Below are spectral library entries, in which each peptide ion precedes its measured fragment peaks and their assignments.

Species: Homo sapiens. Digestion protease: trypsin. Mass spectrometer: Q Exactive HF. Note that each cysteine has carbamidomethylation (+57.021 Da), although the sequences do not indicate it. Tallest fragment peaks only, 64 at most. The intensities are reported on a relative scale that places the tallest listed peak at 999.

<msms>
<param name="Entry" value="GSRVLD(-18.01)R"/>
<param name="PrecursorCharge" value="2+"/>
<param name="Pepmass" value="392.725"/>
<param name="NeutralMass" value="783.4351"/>
<peaks>
  <pt mz="110.071" int="267"/>
  <pt mz="112.087" int="133" assignment="immonium R-NH3"/>
  <pt mz="129.102" int="531"/>
  <pt mz="149.023" int="293"/>
  <pt mz="175.119" int="915" assignment="y1"/>
  <pt mz="185.578" int="124"/>
  <pt mz="227.374" int="177"/>
  <pt mz="255.109" int="422" assignment="y2-NH3"/>
  <pt mz="272.137" int="234" assignment="y2"/>
  <pt mz="272.171" int="198"/>
  <pt mz="335.211" int="999"/>
  <pt mz="384.218" int="108"/>
  <pt mz="385.221" int="233" assignment="y3"/>
  <pt mz="400.231" int="390" assignment="b4"/>
  <pt mz="454.399" int="106"/>
  <pt mz="513.314" int="275" assignment="b5"/>
  <pt mz="558.326" int="114"/>
  <pt mz="582.337" int="115" assignment="a6"/>
  <pt mz="610.331" int="148" assignment="b6"/>
  <pt mz="655.382" int="105"/>
  <pt mz="677.219" int="99"/>
</peaks>
</msms>
Reliability: 90%

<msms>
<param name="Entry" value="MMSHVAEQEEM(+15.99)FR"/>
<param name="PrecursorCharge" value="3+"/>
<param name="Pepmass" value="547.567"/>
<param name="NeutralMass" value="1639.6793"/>
<peaks>
  <pt mz="110.071" int="552" assignment="immonium H"/>
  <pt mz="112.088" int="85" assignment="immonium R-NH3"/>
  <pt mz="113.071" int="96"/>
  <pt mz="115.087" int="99"/>
  <pt mz="120.081" int="213" assignment="immonium F"/>
  <pt mz="128.279" int="85"/>
  <pt mz="129.066" int="111"/>
  <pt mz="129.102" int="251"/>
  <pt mz="136.076" int="999"/>
  <pt mz="142.069" int="114"/>
  <pt mz="147.113" int="204"/>
  <pt mz="175.118" int="611" assignment="y1"/>
  <pt mz="187.091" int="489"/>
  <pt mz="192.895" int="85"/>
  <pt mz="203.086" int="103"/>
  <pt mz="212.102" int="91"/>
  <pt mz="215.139" int="99"/>
  <pt mz="219.114" int="94"/>
  <pt mz="225.100" int="533"/>
  <pt mz="227.383" int="87"/>
  <pt mz="229.114" int="99"/>
  <pt mz="235.094" int="280" assignment="a2"/>
  <pt mz="237.135" int="153"/>
  <pt mz="244.095" int="87" assignment="b4^2"/>
  <pt mz="277.930" int="85"/>
  <pt mz="322.188" int="210" assignment="y2"/>
  <pt mz="323.154" int="105"/>
  <pt mz="324.165" int="237" assignment="int. SHV"/>
  <pt mz="336.118" int="202"/>
  <pt mz="356.138" int="328" assignment="int. MSH"/>
  <pt mz="358.137" int="87"/>
  <pt mz="405.225" int="239" assignment="y3-CH4SO"/>
  <pt mz="455.210" int="231" assignment="int. MSHV"/>
  <pt mz="459.182" int="115"/>
  <pt mz="469.226" int="128" assignment="y3"/>
  <pt mz="476.246" int="138"/>
  <pt mz="484.246" int="134"/>
  <pt mz="487.182" int="227" assignment="b4"/>
  <pt mz="491.254" int="251"/>
  <pt mz="526.243" int="137"/>
  <pt mz="534.269" int="352" assignment="y4-CH4SO"/>
  <pt mz="539.250" int="101"/>
  <pt mz="586.245" int="209" assignment="b5"/>
  <pt mz="589.328" int="172"/>
  <pt mz="598.267" int="351" assignment="y4"/>
  <pt mz="614.292" int="121"/>
  <pt mz="657.287" int="197" assignment="b6"/>
  <pt mz="663.308" int="424" assignment="y5-CH4SO"/>
  <pt mz="698.372" int="105"/>
  <pt mz="727.310" int="281" assignment="y5"/>
  <pt mz="752.393" int="294"/>
  <pt mz="774.339" int="147"/>
  <pt mz="786.336" int="237" assignment="b7"/>
  <pt mz="791.382" int="136"/>
  <pt mz="813.417" int="119"/>
  <pt mz="855.365" int="134" assignment="y6"/>
  <pt mz="902.392" int="145"/>
  <pt mz="920.386" int="123"/>
  <pt mz="984.402" int="135" assignment="y7"/>
  <pt mz="991.452" int="204" assignment="y8-CH4SO"/>
  <pt mz="1038.429" int="142" assignment="y8-NH3"/>
  <pt mz="1055.457" int="138" assignment="y8"/>
  <pt mz="1090.550" int="159"/>
  <pt mz="1141.117" int="92"/>
</peaks>
</msms>
Reliability: 99%